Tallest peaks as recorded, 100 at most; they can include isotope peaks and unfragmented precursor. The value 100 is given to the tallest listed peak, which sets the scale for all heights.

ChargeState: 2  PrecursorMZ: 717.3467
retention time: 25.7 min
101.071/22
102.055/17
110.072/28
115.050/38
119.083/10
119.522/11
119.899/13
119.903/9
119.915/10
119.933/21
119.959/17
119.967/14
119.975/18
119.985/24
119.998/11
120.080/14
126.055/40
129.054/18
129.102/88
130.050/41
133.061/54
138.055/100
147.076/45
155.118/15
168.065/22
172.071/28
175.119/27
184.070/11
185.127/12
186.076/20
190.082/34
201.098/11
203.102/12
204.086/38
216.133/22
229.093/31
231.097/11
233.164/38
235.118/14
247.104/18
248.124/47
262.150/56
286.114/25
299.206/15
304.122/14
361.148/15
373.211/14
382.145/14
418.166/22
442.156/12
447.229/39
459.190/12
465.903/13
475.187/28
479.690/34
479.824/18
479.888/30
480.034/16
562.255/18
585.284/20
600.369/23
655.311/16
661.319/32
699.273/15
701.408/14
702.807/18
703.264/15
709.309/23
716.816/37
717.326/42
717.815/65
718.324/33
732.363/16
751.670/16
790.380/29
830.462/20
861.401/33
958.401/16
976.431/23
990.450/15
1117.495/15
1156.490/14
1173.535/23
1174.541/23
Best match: KVASTLTEEGGGGGGGG
Chance of being right: 99%
Modifications: none | Formula: C57H96N18O25 | Calculated monoisotopic mass: 1432.6794 Da | Matched intensity: 20% | Bond coverage: 11 of 16 | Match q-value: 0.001 | Protein match: Zinc finger protein 384 (ZNF384, Q8TF68) | Protein positions: 167-183 | Neutral mass: 1432.679 Da | Specificity: one end was not made by the enzyme | Order not fixed by the main ion series: K1-A3, S4-L6
Peak annotations: 102.055: imm(E), 115.050: y2-H2O+, 133.061: y2+, 172.071: y3-H2O+, 190.082: y3+, 229.093: y4-H2O+, 247.104: y4+, 299.206: b3+, 304.122: y5+, 361.148: y6+, 418.166: y7+, 475.187: y8+, 585.284: b13-H2O++, 600.369: b6+, 701.408: b7+, 830.462: b8+, 1117.495: y14-H2O+

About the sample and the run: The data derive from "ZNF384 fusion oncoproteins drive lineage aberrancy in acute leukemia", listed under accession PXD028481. The sample under study is from Homo sapiens. The study investigates how ZNF384 fusion oncoproteins drive lineage-ambiguous acute leukemia. Here, RIME (rapid immunoprecipitation mass spectrometry of endogenous proteins) identifies chromatin-bound interaction partners of ZNF384 fusion proteins and wild-type ZNF384 compared with empty-vector controls, in triplicate. The sample was digested using trypsin. Recorded with HCD fragmentation (instrument: Q Exactive).